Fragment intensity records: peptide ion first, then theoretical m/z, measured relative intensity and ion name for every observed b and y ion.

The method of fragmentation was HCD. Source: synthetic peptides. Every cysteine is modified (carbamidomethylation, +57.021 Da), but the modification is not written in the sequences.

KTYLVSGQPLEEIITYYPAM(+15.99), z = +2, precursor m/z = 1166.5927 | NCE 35
(1458.7838, 7) <b13>, (1345.6998, 21) <b12>
(1216.6572, 13) <b11>, (1087.6146, 17) <b10>
(974.5306, 4) <b9>, (877.4778, 84) <b8>
(836.9614, 10) <b15++>, (761.3174, 3) <y6>
(749.4192, 11) <b7>, (729.8956, 16) <b13++>
(692.3978, 14) <b6>, (673.3535, 49) <b12++>
(660.2698, 7) <y5>, (608.8323, 14) <b11++>
(605.3657, 60) <b5>, (544.3110, 17) <b10++>
(506.2973, 22) <b4>, (497.2065, 224) <y4>
(393.2133, 3) <b3>, (334.1431, 1000) <y3>
(237.0903, 195) <y2>, (230.1499, 5) <b2>
(166.0532, 283) <y1>

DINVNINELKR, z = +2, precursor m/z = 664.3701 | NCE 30
(1099.6218, 337) <y9>, (1025.5262, 2) <b9>
(985.5789, 301) <y8>, (912.4421, 13) <b8>
(886.5105, 1000) <y7>, (772.4676, 250) <y6>
(669.3566, 61) <b6>, (659.3835, 372) <y5>
(606.8566, 95) <y10++>, (556.2725, 53) <b5>
(550.3146, 521) <y9++>, (545.3406, 58) <y4>
(493.2931, 131) <y8++>, (443.7589, 99) <y7++>
(442.2296, 144) <b4>, (416.2980, 66) <y3>
(386.7374, 8) <y6++>, (343.1612, 743) <b3>
(330.1954, 2) <y5++>, (303.2139, 46) <y2>
(229.1183, 331) <b2>, (175.1190, 149) <y1>

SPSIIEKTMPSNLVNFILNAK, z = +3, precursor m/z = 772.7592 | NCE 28
(1329.7526, 78) <y12>, (1285.6456, 57) <b12>
(1171.6028, 48) <b11>, (1031.6248, 54) <y9>
(993.0424, 54) <b18++>, (987.5179, 79) <b9>
(966.5348, 119) <y17++>, (918.5407, 551) <y8>
(909.9927, 179) <y16++>, (845.4714, 59) <y15++>
(819.4723, 1000) <y7>, (705.4294, 229) <y6>
(699.8685, 185) <b13++>, (665.3799, 208) <y12++>
(643.3265, 88) <b12++>, (627.3348, 61) <b6>
(586.3050, 82) <b11++>, (558.3610, 195) <y5>
(459.7740, 50) <y8++>, (445.2769, 200) <y4>
(410.2398, 39) <y7++>, (385.2082, 36) <b4>
(332.1928, 146) <y3>, (185.0921, 72) <b2>
(147.1128, 57) <y1>

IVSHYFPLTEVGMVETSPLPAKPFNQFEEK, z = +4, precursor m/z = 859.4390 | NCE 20
(1474.7399, 72) <b13>, (1344.6831, 81) <y24++>
(1343.6995, 117) <b12>, (1334.6740, 39) <y11>
(1286.6780, 79) <b11>, (1189.0908, 57) <y21++>
(1187.6095, 261) <b10>, (1124.5696, 117) <y20++>
(1075.0354, 762) <y19++>, (1058.5669, 63) <b9>
(1046.5247, 187) <y18++>, (1038.4891, 87) <y8>
(981.0044, 542) <y17++>, (957.5193, 99) <b8>
(931.4702, 1000) <y16++>, (902.4529, 49) <b16++>
(866.9489, 588) <y15++>, (851.9291, 137) <b15++>
(844.4352, 62) <b7>, (816.4250, 465) <y14++>
(794.3679, 28) <y6>, (787.4078, 203) <b14++>
(772.9090, 472) <y13++>, (750.0488, 53) <y20+++>
(747.3824, 152) <b6>, (737.8736, 221) <b13++>
(724.3826, 44) <y12++>, (698.0189, 41) <y18+++>
(672.3533, 689) <b12++>, (667.8406, 122) <y11++>
(643.8426, 147) <b11++>, (600.3140, 38) <b5>
(594.3084, 261) <b10++>, (529.7871, 43) <b9++>
(519.7482, 29) <y8++>, (422.7213, 36) <b7++>
(276.1554, 31) <y2>

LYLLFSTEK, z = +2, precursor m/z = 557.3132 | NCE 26
(1000.5350, 155) <y8>, (838.4709, 337) <b7>
(837.4716, 1000) <y7>, (724.3876, 420) <y6>
(650.3912, 3) <b5>, (611.3035, 327) <y5>
(503.3228, 18) <b4>, (500.7711, 12) <y8++>
(464.2351, 79) <y4>, (419.2395, 22) <y7++>
(390.2387, 185) <b3>, (377.2031, 23) <y3>
(277.1547, 494) <b2>, (276.1554, 13) <y2>
(147.1128, 11) <y1>

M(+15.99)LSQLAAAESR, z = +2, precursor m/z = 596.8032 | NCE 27
(1045.5636, 68) <y10>, (932.4796, 1000) <y9>
(931.4553, 14) <b9>, (845.4476, 392) <y8>
(802.4128, 18) <b8>, (731.3756, 32) <b7>
(717.3890, 455) <y7>, (660.3385, 53) <b6>
(604.3049, 842) <y6>, (589.3014, 147) <b5>
(533.2678, 417) <y5>, (523.2855, 10) <y10++>
(476.2173, 130) <b4>, (466.7434, 24) <y9++>
(462.2307, 227) <y4>, (423.2274, 11) <y8++>
(391.1936, 107) <y3>, (348.1588, 173) <b3>
(262.1510, 140) <y2>, (261.1267, 622) <b2>
(175.1190, 20) <y1>

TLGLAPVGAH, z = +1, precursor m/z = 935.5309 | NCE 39
(721.3992, 12) <y8>, (553.3344, 14) <b6>
(551.2936, 78) <y6>, (480.2565, 450) <y5>
(456.2816, 13) <b5>, (385.2445, 36) <b4>
(383.2037, 129) <y4>, (284.1353, 522) <y3>
(272.1605, 525) <b3>, (227.1139, 200) <y2>
(215.1390, 245) <b2>, (156.0768, 1000) <y1>

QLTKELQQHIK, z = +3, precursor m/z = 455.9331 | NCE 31
(895.4996, 165) <y7>, (766.4570, 143) <y6>
(653.3729, 306) <y5>, (619.3668, 119) <y10++>
(600.3351, 141) <b5>, (562.8248, 736) <y9++>
(553.8013, 87) <b9++>, (525.3143, 207) <y4>
(512.3009, 299) <y8++>, (397.2558, 222) <y3>
(383.7321, 106) <y6++>, (260.1969, 247) <y2>
(242.1499, 139) <b2>, (147.1128, 1000) <y1>

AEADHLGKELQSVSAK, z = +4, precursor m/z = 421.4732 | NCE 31
(861.4677, 189) <y8>, (732.4250, 226) <y7>
(619.3409, 383) <y6>, (580.3377, 316) <y11++>
(537.9494, 277) <y15+++>, (523.7957, 382) <y10++>
(494.9352, 1000) <y14+++>, (491.2824, 615) <y5>
(471.2562, 400) <y13+++>, (432.9138, 445) <y12+++>
(305.1819, 345) <y3>, (218.1499, 137) <y2>
(201.0870, 573) <b2>, (147.1128, 932) <y1>